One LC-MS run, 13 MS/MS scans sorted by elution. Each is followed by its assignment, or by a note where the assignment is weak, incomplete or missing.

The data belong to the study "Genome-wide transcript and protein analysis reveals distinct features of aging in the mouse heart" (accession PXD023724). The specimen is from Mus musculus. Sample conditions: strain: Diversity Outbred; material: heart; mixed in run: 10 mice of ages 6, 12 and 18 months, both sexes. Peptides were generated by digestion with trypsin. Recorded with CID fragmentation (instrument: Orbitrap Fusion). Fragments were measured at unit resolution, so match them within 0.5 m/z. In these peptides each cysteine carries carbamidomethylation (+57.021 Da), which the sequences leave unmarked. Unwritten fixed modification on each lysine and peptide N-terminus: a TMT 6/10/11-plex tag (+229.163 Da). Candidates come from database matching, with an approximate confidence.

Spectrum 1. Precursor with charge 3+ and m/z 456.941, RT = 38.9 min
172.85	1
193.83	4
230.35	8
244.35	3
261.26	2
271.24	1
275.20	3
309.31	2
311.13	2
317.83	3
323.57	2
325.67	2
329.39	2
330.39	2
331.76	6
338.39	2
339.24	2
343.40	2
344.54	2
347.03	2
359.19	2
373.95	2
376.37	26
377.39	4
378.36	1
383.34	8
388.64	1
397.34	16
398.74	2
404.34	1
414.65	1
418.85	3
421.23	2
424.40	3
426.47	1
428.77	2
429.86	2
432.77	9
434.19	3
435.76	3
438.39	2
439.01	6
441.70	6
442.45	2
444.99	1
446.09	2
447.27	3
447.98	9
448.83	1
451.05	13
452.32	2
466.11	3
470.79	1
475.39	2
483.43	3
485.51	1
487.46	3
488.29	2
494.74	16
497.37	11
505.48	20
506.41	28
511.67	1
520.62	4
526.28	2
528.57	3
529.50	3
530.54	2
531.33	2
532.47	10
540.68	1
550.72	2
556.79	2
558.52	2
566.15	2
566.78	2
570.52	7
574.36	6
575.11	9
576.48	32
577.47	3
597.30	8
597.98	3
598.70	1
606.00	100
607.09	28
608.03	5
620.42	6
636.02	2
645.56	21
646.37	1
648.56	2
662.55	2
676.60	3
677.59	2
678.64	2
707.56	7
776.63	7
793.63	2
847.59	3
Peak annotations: y1+ +K 376.37; y3+ +AE 576.48; y5++ +LM[Oxidation] 418.85; b4++ 397.34; b5++ +A 432.77; y2+ or a2+ 505.48; parent-H2O+++ 451.05; y3+ M+1 577.47
Likeliest peptide: FRLM[Oxidation]AEK 98%
Mods: oxidation on M4
Bonds covered: 4 of 6
Observed mass: 1367.801 Da
Stretches of unproven order: F1-R2, L3-M4

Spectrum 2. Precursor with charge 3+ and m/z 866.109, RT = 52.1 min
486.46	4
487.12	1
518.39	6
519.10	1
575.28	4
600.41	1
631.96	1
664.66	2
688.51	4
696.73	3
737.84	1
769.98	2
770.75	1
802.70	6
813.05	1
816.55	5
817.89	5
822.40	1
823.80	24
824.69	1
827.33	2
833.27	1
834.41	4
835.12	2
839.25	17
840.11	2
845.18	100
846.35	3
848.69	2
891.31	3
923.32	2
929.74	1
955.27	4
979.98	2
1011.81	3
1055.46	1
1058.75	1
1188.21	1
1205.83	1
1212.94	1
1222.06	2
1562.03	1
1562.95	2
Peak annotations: y5+ 575.28; y6+ +L 688.51; y7+ +Q 816.55; y14++ 839.25; b5++ 518.39; b8++ +LNE 696.73; b10++ +M[Oxidation]E 834.41; b11++ +I 891.31; b12++ +Q 955.27; b13++ +L 1011.81
Likeliest peptide: KM[Oxidation]EGDLNEM[Oxidation]EIQLSQANR 99%
Mods: oxidation on M2 and oxidation on M9
Bonds covered: 7 of 17
Observed mass: 2595.305 Da
Stretches of unproven order: K1-G4, L6-E8, M9-E10, S14-R18

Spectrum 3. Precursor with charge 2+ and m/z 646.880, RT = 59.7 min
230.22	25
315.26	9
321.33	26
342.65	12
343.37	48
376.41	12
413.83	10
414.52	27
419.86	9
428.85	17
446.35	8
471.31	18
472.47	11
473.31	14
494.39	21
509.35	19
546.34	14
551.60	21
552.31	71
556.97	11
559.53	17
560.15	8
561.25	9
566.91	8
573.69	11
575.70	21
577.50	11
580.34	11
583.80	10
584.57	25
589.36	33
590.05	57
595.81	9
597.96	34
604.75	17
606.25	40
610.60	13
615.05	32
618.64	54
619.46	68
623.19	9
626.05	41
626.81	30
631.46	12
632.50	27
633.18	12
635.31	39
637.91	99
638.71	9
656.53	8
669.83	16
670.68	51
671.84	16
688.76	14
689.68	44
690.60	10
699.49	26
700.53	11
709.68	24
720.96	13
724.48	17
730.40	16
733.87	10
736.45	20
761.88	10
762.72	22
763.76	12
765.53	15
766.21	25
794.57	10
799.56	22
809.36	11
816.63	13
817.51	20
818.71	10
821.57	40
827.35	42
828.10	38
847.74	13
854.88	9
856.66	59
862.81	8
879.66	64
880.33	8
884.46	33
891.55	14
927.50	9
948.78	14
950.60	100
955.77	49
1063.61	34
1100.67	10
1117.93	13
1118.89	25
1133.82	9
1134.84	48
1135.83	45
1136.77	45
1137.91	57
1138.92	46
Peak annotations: y4+ 494.39; y8+ 879.66; y9+ +A 950.60; b1+ +L 343.37; b2+ +A 414.52; b3+ +G 471.31; b4+ +I 584.57; b6+ +SQ 799.56; b7+ +G 856.66; b8+ +V 955.77; y2-NH3+ 321.33; parent-H2O++ 637.91
Likeliest peptide: LAGISQGVYR 99%
Mods: only the fixed ones
Bonds covered: 7 of 9
Observed mass: 1291.745 Da
Stretches of unproven order: S5-Q6, Y9-R10

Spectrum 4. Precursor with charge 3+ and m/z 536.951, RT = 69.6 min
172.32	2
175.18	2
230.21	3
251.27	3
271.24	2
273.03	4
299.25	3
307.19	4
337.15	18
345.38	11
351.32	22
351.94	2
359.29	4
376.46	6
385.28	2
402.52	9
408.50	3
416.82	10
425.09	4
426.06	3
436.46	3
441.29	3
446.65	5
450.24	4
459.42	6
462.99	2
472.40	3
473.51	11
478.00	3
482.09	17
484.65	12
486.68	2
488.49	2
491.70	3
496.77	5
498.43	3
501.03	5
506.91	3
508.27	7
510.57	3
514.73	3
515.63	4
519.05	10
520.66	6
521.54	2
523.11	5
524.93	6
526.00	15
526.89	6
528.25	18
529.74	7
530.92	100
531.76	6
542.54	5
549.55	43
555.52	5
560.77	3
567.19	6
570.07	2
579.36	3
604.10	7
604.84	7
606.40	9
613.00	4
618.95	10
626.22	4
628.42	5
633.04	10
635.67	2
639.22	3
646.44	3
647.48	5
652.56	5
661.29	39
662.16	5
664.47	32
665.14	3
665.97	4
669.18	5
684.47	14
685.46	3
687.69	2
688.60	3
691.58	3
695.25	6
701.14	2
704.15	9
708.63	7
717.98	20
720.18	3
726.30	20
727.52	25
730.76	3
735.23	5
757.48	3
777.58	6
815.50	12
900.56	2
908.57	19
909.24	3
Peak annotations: y1+ +R 175.18; y3+ +NI 402.52; y4+ +F 549.55; y5+ +D 664.47; y6+ +I 777.58; y7+ +M 908.57; y10++ +RAE 633.04; b1+ +D 345.38; b4++ +RAE 351.32; b5++ +M 416.82; b7++ +ID 530.92; b9++ +FN 661.29; b10++ +I 717.98; b4-NH3+ 684.47; b5-NH3+ 815.50; b6++ or a2+ 473.51; b4-NH3+ M+1 685.46
Likeliest peptide: DRAEMIDFNIR 99%
Mods: only the fixed ones
Bonds covered: 8 of 10
Observed mass: 1607.831 Da
Stretches of unproven order: R2-E4

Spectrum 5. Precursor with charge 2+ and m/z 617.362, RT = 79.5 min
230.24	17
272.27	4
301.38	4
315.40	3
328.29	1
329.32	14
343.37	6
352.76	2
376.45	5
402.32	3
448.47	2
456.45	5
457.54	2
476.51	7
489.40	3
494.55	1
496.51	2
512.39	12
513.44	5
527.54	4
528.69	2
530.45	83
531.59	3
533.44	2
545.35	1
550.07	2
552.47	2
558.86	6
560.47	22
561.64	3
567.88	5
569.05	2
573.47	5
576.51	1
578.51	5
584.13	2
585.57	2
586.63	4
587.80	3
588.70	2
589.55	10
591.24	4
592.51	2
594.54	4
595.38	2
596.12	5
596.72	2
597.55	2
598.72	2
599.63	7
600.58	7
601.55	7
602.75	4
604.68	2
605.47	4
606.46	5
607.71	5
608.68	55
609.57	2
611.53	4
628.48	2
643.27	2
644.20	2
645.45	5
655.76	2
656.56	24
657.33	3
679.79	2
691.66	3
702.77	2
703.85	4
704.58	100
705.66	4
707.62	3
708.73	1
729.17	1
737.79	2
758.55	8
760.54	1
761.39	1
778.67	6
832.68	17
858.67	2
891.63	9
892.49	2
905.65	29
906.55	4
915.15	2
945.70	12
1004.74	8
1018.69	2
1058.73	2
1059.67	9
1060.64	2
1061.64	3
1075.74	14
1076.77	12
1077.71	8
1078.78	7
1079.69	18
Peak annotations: y3+ +INR 402.32; y4+ +Q 530.45; y5+ +D 645.45; y6+ +L 758.55; y7+ +F 905.65; b1+ +V 329.32; b2+ +F 476.51; b3+ +L 589.55; b4+ +D 704.58; b5+ +Q 832.68; b6+ +I 945.70; b7+ +N 1059.67; y2-NH3+ 272.27; y4-H2O+ 512.39; y5-NH3+ 628.48; a1+ 301.38; parent-H2O++ 608.68; y4+ M+1 531.59; b4+ M+1 705.66; y7+ M+1 906.55; b7+ M+1 1060.64
Likeliest peptide: VFLDQINR 99%
Mods: only the fixed ones
Bonds covered: 7 of 7
Observed mass: 1232.709 Da
Stretches of unproven order: none

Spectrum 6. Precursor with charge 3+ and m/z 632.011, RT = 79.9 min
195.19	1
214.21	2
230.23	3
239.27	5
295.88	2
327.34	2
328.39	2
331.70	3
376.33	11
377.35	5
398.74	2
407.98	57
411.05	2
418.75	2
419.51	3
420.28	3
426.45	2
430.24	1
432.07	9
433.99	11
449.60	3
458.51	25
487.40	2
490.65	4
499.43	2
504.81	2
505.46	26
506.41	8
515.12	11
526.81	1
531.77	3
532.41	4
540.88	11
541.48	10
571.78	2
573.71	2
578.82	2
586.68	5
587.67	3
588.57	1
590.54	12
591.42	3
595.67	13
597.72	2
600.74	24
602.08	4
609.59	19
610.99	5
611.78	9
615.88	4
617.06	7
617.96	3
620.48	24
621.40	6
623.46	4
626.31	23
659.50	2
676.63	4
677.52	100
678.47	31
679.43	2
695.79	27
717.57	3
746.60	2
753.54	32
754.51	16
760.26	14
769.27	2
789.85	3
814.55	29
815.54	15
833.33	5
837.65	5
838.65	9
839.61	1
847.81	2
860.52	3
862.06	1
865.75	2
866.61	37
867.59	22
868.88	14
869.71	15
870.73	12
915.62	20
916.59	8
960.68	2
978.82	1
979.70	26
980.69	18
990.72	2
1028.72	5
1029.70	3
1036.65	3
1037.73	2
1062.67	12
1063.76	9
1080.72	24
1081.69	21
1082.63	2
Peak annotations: y1+ +K 376.33; y2+ +E 505.46; y3+ +D 620.48; y4+ +G 677.52; y5+ +H 814.55; y5++ 407.98; y6+ +T 915.62; y6++ 458.51; y7+ +I 1028.72; y7++ 515.12; b3+ +SLC 590.54; b4+ +Y 753.54; b5+ +I 866.61; b5++ 433.99; b6+ +I 979.70; b7+ +T 1080.72; b7++ 540.88; b8++ +H 609.59; b10++ +GD 695.79; b11++ +E 760.26; y2-H2O+ 487.40; b7-H2O+ 1062.67; parent-H2O+++ 626.31; y2+ M+1 506.41; b3+ M+1 591.42; y3+ M+1 621.40; y4+ M+1 678.47; b4+ M+1 754.51; y5+ M+1 815.54; b5+ M+1 867.59; y6+ M+1 916.59; b6+ M+1 980.69; y7+ M+1 1029.70; b7-H2O+ M+1 1063.76
Likeliest peptide: SLCYIITHGDEK 99%
Mods: only the fixed ones
Bonds covered: 9 of 11
Observed mass: 1893.011 Da
Stretches of unproven order: S1-C3

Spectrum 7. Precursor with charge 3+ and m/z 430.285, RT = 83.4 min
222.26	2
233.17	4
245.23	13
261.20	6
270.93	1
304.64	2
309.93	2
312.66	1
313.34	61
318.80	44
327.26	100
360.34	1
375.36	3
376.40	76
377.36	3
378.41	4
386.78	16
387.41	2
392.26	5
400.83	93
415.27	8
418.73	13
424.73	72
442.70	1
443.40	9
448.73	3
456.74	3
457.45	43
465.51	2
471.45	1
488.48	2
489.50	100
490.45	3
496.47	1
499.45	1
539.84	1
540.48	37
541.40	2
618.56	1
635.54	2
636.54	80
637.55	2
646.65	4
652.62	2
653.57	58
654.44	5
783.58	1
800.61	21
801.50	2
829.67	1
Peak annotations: y1+ +K 376.40; y2+ +I 489.50; y2++ 245.23; y3+ +F 636.54; b4+ 653.57; b5+ +F 800.61; b5++ 400.83; b6++ +I 457.45; b4-H2O+ 635.54; b1+ or b4++ 327.26; parent-H2O+++ 424.73; y1+ M+1 377.36; y2+ M+1 490.45; y3+ M+1 637.55; b4+ M+1 654.44; b5+ M+1 801.50
Likeliest peptide: PLNVFIK 40%; alternatively IVPNFIK 20%; alternatively none of these 40%
Observed mass: 1287.833 Da

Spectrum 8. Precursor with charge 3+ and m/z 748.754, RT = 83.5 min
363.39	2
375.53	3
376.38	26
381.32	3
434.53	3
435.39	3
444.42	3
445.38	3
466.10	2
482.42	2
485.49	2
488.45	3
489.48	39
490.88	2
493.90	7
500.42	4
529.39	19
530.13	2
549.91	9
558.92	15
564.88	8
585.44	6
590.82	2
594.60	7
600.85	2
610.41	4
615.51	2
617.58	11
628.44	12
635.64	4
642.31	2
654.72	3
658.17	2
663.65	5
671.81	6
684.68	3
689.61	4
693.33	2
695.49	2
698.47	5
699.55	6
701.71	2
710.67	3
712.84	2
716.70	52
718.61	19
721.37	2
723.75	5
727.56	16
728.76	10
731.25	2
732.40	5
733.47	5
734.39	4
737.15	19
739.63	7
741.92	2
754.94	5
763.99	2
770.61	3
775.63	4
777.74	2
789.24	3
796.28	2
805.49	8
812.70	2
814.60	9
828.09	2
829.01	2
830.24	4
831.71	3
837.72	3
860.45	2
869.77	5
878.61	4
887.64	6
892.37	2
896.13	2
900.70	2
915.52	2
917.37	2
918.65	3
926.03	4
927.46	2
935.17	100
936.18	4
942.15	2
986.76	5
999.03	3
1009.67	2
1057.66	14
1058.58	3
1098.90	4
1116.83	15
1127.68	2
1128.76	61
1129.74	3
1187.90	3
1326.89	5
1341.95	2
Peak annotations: y1+ +K 376.38; y2+ +I 489.48; y3+ +Q 617.58; y4+ +T 718.61; y5+ +L 831.71; y6+ +S 918.65; y8+ +PT 1116.83; y8++ 558.92; y9+ +A 1187.90; y9++ 594.60; b6+ 887.64; b7+ +V 986.76; b8+ +A 1057.66; b8++ 529.39; b9+ +A 1128.76; b9++ 564.88; b11+ +PT 1326.89; b13++ +SL 763.99; b14++ +T 814.60; b15++ +Q 878.61; b16++ +I 935.17; y8-H2O++ 549.91; b8+ M+1 1058.58; b9+ M+1 1129.74
Likeliest peptide: SQPESEVAAPTSLTQIK 99%
Mods: only the fixed ones
Bonds covered: 10 of 16
Observed mass: 2243.240 Da
Stretches of unproven order: S1-E6, P10-T11

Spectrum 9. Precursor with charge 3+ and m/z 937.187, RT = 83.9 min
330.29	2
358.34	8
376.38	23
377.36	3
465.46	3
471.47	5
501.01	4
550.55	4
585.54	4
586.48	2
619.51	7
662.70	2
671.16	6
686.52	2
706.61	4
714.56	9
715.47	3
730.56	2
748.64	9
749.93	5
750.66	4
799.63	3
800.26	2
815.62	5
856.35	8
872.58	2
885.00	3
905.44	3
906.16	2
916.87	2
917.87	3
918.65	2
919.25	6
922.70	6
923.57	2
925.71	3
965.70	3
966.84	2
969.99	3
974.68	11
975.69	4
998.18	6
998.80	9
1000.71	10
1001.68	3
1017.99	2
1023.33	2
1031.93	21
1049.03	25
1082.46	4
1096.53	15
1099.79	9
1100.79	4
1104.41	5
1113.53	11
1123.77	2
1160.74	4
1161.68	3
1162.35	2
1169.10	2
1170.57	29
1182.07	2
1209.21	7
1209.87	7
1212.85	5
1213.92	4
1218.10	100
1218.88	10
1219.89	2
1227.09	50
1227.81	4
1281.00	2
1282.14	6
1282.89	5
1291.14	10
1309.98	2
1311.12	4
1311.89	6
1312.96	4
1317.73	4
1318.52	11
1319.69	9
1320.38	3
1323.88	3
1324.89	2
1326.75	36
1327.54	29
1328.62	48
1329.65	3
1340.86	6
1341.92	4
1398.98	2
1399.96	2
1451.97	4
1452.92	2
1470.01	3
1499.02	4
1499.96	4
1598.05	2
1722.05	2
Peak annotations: y1+ +K 376.38; y3+ +QD 619.51; y4+ +E 748.64; y6+ +PE 974.68; y9+ +PIR 1340.86; y10++ +A 706.61; y11+ +S 1499.02; y12+ +V 1598.05; y12++ 799.63; y13++ +L 856.35; y17++ 998.18; y18++ +T 1049.03; y19++ +E 1113.53; y20++ +N 1170.57; y21++ +L 1227.09; b1+ +Q 358.34; b2+ +L 471.47; b3+ +N 585.54; b4+ +E 714.56; b5+ +T 815.62; b6+ +G 872.58; b8+ +GA 1000.71; b9+ +V 1099.79; b10+ +L 1212.85; b11+ +V 1311.89; b12+ +S 1398.98; b13+ +A 1470.01; b18++ 1031.93; b19++ +E 1096.53; b21++ +QD 1218.10; y4-H2O+ 730.56; y9-NH3+ 1323.88; b13-H2O+ 1451.97; a4+ 686.52; y1+ M+1 377.36; b4+ M+1 715.47; y6+ M+1 975.69; b8+ M+1 1001.68; b9+ M+1 1100.79; b10+ M+1 1213.92; b11+ M+1 1312.96; y9-NH3+ M+1 1324.89; y9+ M+1 1341.92; b12+ M+1 1399.96; y11+ M+1 1499.96
Likeliest peptide: QLNETGGAVLVSAPIRPEEQDK 99%
Mods: only the fixed ones
Bonds covered: 16 of 21
Observed mass: 2808.539 Da
Stretches of unproven order: G7-A8, P14-R16, P17-E18, Q20-D21

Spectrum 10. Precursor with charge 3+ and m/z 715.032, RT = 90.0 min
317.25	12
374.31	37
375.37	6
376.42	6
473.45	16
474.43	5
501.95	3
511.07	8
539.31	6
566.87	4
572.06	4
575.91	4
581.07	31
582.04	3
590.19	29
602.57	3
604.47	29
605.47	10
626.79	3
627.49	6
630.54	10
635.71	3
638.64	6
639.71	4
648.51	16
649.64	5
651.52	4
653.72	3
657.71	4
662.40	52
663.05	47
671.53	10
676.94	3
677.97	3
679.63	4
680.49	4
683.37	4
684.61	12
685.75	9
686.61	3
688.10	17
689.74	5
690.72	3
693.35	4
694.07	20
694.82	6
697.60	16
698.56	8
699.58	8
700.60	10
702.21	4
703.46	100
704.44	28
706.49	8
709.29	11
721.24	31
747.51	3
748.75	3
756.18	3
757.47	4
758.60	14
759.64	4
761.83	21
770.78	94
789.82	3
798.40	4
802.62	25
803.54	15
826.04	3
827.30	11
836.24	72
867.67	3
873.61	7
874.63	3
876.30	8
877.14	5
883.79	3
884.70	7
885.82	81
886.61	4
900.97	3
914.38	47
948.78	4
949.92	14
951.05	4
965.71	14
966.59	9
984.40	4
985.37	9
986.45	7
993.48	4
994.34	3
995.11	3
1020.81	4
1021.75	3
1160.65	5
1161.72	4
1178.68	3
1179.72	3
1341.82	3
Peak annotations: y3+ +AAR 317.25; y4+ +G 374.31; y5+ +V 473.45; y6+ +M 604.47; y7+ +V 703.46; y8+ +V 802.62; y9+ +Y 965.71; y14++ 757.47; b4+ 630.54; b5+ +Q 758.60; b6+ +D 873.61; b7++ +M[Oxidation] 511.07; b9+ +GT 1178.68; b9++ 590.19; b10+ +Y 1341.82; b10++ 671.53; b11++ +V 721.24; b12++ +V 770.78; b13++ +M 836.24; b14++ +V 885.82; b15++ +G 914.38; b16++ +A 949.92; b17++ +A 985.37; y13-H2O++ 684.61; b9-H2O+ 1160.65; b9-H2O++ 581.07; b10-H2O++ 662.40; b13-H2O++ 827.30; parent-H2O+++ 709.29; y4+ M+1 375.37; y5+ M+1 474.43; y6+ M+1 605.47; y7+ M+1 704.44; b5+ M+1 759.64; y8+ M+1 803.54; b6+ M+1 874.63; y9+ M+1 966.59; b9-H2O+ M+1 1161.72; b9+ M+1 1179.72
Likeliest peptide: DATLQDM[Oxidation]GTYVVMVGAAR 99%
Mods: oxidation on M7
Bonds covered: 13 of 17
Observed mass: 2142.074 Da
Stretches of unproven order: D1-L4, G8-T9

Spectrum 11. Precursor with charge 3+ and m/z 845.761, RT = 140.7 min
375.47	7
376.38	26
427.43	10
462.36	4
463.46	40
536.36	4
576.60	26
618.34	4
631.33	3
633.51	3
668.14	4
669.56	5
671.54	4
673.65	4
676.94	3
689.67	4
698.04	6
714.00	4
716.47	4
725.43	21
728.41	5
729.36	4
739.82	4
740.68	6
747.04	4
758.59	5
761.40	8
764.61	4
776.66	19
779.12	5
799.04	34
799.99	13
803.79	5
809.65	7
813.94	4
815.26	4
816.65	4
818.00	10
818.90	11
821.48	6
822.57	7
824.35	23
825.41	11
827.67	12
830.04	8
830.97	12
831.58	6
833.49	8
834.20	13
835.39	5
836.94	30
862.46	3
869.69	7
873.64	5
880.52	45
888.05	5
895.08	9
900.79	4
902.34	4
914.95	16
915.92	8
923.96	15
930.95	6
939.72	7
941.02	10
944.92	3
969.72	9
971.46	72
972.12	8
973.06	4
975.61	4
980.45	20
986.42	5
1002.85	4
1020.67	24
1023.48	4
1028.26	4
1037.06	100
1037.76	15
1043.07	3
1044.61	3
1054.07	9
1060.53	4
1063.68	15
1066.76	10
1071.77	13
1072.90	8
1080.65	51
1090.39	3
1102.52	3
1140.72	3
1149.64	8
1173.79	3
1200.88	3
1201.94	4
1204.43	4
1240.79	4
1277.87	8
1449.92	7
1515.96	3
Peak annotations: y1+ +K 376.38; y2+ +S 463.46; y3+ +L 576.60; y4+ +L 689.67; y5+ +S 776.66; y6+ +Y 939.72; y8+ +DF 1201.94; y11+ +EQG 1515.96; b6+ 873.64; b7+ +F 1020.67; b8+ +E 1149.64; b11++ +QGD 725.43; b12++ +F 799.04; b13++ +Y 880.52; b14++ +S 923.96; b15++ +L 980.45; b16++ +L 1037.06; b17++ +S 1080.65; y9-H2O+ 1240.79; b14-H2O++ 914.95; b15-H2O++ 971.46; b17-H2O++ 1071.77
Likeliest peptide: QGEEEAFEQGDFYSLLSK 99%
Mods: only the fixed ones
Bonds covered: 11 of 17
Observed mass: 2534.261 Da
Stretches of unproven order: Q1-A6, Q9-G10

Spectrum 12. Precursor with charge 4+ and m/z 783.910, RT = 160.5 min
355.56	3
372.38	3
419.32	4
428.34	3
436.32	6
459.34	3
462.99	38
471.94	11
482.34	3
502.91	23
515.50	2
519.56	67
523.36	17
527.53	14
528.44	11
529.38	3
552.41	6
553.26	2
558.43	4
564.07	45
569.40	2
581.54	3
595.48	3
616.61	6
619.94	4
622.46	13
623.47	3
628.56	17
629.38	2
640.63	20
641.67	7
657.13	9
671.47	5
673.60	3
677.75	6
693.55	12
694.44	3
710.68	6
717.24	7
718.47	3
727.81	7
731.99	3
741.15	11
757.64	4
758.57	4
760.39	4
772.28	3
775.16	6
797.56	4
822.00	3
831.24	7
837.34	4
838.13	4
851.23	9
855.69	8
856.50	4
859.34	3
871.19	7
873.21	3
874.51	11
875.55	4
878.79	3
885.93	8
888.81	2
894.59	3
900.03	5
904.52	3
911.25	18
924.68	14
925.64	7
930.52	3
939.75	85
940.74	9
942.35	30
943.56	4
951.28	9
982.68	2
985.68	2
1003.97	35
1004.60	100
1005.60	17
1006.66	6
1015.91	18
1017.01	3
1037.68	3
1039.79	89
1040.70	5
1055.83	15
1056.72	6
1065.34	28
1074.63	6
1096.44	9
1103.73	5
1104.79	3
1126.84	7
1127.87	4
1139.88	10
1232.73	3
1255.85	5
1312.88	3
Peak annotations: y3+ +NM[Oxidation]R 436.32; y4+ +S 523.36; y5+ +V 622.46; y6+ +A 693.55; y9+ +PDV 1004.60; y9++ 502.91; y10+ +V 1103.73; y11+ +E 1232.73; y16++ 911.25; y17++ +G 939.75; y18++ +E 1003.97; y19++ +A 1039.79; y20++ +L 1096.44; y21++ +S 1139.88; b3+ +ALL 527.53; b4+ +L 640.63; b6+ +SQ 855.69; b7++ +S 471.94; b8+ +L 1055.83; b9+ +A 1126.84; b9++ 564.07; b10+ +E 1255.85; b10++ 628.56; b11+ +G 1312.88; b11++ 657.13; b14++ +CVE 851.23; b16++ +SL 951.28; b17++ +E 1015.91; b18++ +V 1065.34; y3-NH3+ 419.32; b7-H2O+ 924.68; b16-H2O++ 942.35; y5+ M+1 623.47; b4+ M+1 641.67; y6+ M+1 694.44; b6+ M+1 856.50; b7-H2O+ M+1 925.64; y9+ M+1 1005.60; b8+ M+1 1056.72; b9+ M+1 1127.87
Likeliest peptide: ALLLSQSLAEGCVESLEVPDVAVSNM[Oxidation]R 99%
Mods: oxidation on M26
Bonds covered: 16 of 26
Observed mass: 3131.611 Da
Stretches of unproven order: A1-L3, S5-Q6, C12-E14, S15-L16, P19-V21, N25-R27

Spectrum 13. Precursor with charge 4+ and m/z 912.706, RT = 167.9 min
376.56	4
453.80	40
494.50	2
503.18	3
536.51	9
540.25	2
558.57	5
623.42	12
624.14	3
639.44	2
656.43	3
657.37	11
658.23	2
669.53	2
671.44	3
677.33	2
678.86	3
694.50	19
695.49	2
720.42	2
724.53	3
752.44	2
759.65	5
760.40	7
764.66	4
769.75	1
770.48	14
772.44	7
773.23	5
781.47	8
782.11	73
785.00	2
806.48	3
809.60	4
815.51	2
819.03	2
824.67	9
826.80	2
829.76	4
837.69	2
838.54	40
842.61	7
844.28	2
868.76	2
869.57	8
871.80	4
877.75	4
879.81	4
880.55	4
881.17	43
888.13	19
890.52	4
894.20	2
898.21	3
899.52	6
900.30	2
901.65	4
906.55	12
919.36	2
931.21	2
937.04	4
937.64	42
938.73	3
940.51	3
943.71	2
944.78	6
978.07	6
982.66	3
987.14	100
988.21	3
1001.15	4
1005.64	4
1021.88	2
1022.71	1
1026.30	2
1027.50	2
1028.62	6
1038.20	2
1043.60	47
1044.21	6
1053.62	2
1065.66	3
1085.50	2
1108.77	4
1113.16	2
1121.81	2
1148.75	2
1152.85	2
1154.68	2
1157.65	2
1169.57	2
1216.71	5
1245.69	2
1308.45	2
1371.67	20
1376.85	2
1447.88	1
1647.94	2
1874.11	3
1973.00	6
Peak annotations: y2+ +CK 536.51; y3+ +S 623.42; y4+ +A 694.50; y5+ +D 809.60; y6+ +P 906.55; y6++ 453.80; y7+ +V 1005.64; y12++ 782.11; y13++ +L 838.54; y14++ +V 888.13; y15++ +L 944.78; y16++ +L 1001.15; y17++ +E 1065.66; b4+ 656.43; b5+ +W 842.61; b6+ +G 899.52; b7+ +E 1028.62; b14++ 881.17; b15+ +L 1874.11; b15++ 937.64; b16+ +V 1973.00; b16++ 987.14; b17++ +L 1043.60; b23++ 1371.67; b4-NH3+ 639.44; b13++ or b5-H2O+ 824.67; y4+ M+1 695.49
Likeliest peptide: AQNLWGESTCAAELLVLPEDTDVPDASCK 99%
Mods: only the fixed ones
Bonds covered: 16 of 28
Observed mass: 3646.795 Da
Stretches of unproven order: A1-L4, S8-A12, P18-D22, C28-K29